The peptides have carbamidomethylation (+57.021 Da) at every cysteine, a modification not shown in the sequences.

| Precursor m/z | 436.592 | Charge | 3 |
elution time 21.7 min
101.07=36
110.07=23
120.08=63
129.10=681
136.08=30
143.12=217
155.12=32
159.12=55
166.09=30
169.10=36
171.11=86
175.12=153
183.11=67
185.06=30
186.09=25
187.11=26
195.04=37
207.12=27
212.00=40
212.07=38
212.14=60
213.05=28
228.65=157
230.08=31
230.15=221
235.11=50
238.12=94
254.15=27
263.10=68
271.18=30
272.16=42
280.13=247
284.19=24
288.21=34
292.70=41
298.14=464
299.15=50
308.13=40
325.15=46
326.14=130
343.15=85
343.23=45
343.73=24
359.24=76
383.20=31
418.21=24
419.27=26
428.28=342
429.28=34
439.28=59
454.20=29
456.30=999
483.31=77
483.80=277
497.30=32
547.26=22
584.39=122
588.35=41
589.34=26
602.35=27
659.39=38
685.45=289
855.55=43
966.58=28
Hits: {"APGESPKGKAPLR": "moderate, 80%", "APGESPKGKPALR": "very low, 10%"}
Fragment ions for the leading candidate:
mz,ion
175.12,y1
288.21,y2
456.30,y4
228.65,y4^2+
584.39,y5
292.70,y5^2+
169.10,b2
271.18,y2-NH3
439.28,y4-NH3
284.19,y5-NH3^2+

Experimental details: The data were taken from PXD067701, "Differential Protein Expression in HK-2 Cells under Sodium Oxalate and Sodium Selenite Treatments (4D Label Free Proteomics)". Sample from Homo sapiens. The sample: strain: HK-2; material: cells; treatment: sodium oxalate. Protease: trypsin. Recorded with HCD fragmentation (instrument: Q Exactive).